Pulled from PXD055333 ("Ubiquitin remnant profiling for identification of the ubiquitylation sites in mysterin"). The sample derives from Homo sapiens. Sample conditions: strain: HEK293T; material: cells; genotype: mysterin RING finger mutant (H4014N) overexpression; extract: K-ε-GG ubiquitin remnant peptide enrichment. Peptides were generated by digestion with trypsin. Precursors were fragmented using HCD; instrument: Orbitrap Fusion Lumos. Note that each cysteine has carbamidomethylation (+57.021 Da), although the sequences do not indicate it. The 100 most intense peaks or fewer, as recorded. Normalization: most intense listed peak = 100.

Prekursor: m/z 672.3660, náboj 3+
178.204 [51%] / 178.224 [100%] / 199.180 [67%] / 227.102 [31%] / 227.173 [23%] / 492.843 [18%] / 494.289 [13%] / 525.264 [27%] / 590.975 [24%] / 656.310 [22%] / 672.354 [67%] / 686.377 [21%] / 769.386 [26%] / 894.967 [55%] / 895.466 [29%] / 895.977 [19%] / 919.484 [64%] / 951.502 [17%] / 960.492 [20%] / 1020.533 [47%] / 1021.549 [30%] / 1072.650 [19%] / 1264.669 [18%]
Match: ILPEQGLMLTGSADK[+114.0429]TVK, probability 0.75 / ILPEQGLMLTGSADKTVK[+114.0429], probability 0.15
The peaks do not settle the modification site.
Neutral mass: 2014.076 Da
Assignments (best match): 199.180 a2, 227.102 int PE, 227.173 b2, 525.264 int PEQGL, 656.310 int PEQGLM, 686.377 y5-18, 894.967 y16^2, 895.466 y16^2 iso1, 919.484 y8, 951.502 y17^2, 1020.533 y9, 1264.669 y11